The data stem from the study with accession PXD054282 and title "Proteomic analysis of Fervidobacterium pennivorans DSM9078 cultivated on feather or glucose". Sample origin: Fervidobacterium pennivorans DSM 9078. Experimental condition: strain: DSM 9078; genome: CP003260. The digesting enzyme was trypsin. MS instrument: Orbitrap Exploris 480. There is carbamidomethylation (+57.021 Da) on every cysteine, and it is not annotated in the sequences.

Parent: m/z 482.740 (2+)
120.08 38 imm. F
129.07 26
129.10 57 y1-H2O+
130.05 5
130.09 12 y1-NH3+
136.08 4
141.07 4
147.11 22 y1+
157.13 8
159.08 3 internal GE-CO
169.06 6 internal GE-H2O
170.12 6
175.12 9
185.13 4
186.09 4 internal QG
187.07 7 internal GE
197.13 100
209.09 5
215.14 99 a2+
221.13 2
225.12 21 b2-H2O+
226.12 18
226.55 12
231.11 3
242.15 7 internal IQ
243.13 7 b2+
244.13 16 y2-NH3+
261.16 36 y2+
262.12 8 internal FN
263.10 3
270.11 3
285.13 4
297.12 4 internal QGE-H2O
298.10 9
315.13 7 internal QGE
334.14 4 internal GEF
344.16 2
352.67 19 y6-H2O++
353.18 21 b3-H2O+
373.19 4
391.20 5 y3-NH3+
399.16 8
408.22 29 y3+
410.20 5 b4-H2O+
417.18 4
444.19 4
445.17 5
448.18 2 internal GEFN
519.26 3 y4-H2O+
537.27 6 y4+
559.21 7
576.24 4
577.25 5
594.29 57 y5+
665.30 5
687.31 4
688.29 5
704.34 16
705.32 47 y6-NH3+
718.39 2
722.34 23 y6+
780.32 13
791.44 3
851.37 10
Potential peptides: {"EIQGEFNK": "99%"}
Mods: none
Calculated monoisotopic mass: 963.4662 Da
Explained intensity: 64%
Backbone bonds with an ion: 6 of 7
From protein: Fibronectin type-III domain-containing protein (Ferpe_1845, H9UEF3)
Taxon: Fervidobacterium pennivorans
Order not shown by the fragments: E1-I2